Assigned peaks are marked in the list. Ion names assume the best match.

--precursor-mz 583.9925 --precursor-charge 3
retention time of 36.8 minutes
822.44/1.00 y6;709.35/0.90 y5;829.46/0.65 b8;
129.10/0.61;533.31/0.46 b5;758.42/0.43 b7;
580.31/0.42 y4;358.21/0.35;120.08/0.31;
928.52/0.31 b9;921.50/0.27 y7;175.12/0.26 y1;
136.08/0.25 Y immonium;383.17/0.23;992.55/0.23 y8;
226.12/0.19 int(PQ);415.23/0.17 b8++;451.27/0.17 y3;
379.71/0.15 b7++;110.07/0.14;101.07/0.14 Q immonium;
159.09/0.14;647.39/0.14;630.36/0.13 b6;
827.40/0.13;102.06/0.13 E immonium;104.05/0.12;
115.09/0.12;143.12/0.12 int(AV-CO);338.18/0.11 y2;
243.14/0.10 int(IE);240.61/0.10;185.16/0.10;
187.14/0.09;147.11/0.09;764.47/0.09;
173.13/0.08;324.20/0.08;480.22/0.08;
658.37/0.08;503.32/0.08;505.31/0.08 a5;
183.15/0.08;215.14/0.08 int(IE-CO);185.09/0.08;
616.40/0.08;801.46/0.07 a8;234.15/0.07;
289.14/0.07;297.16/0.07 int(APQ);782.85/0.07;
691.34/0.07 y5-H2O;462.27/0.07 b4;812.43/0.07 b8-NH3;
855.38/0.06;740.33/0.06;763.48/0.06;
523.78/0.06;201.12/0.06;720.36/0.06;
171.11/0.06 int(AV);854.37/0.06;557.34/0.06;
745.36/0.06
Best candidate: KGYIAPQAVIEELYR
Confidence in the match: 99%
Mods: none
Formula: C81H128N20O23
Precursor error: +5.5 ppm
Matched intensity: 63%
Backbone bonds with an ion: 11 of 14
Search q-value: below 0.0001
Protein: Acetolactate synthase (Amuc_1650, B2UM25)
Residues whose order the peaks leave open: K1-I4

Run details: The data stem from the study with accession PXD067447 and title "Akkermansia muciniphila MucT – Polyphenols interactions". Taxonomy: Akkermansia muciniphila ATCC BAA-835. Sample conditions: strain: MucT (ATCC BAA-835); material: cells; medium: basal medium; treatment: vehicle control; time: 21 h. Proteins were digested with trypsin. Fragment spectra were generated by HCD and measured on Orbitrap Exploris 480.